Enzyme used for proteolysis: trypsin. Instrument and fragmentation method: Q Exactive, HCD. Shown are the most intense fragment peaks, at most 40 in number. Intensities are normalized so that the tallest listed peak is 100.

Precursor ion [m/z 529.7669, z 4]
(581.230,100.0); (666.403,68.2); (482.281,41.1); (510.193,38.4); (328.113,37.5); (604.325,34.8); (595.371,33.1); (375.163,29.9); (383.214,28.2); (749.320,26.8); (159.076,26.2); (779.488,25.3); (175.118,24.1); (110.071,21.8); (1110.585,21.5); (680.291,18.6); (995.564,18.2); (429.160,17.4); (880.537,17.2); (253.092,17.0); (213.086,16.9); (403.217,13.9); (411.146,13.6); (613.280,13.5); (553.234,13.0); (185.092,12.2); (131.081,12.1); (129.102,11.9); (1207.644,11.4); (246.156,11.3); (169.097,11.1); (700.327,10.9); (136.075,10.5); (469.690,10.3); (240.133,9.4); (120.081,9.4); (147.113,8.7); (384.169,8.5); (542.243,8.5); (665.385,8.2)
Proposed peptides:
* HDEGAAVSAAPDDTLAIVHAR (0.99)
Calculated monoisotopic mass: 2115.0345 Da
Bond coverage: 15 of 20
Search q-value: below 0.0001
What each peak is:
175.118 → y1
246.156 → y2
383.214 → y3
482.281 → y4
595.371 → y5
666.403 → y6
779.488 → y7
880.537 → y8
995.564 → y9
1110.585 → y10
1207.644 → y11
604.325 → y11++
403.217 → y11+++
253.092 → b2
510.193 → b5
581.230 → b6
384.169 → b8++
749.320 → b8-H2O
375.163 → b8-H2O++
553.234 → a6
131.081 → SA-CO internal
159.076 → SA internal
169.097 → AP internal
185.092 → PD-CO internal
213.086 → PD internal
240.133 → AAP internal
328.113 → PDD internal
429.160 → PDDT internal
542.243 → PDDTL internal
613.280 → PDDTLA internal
110.071 → H immonium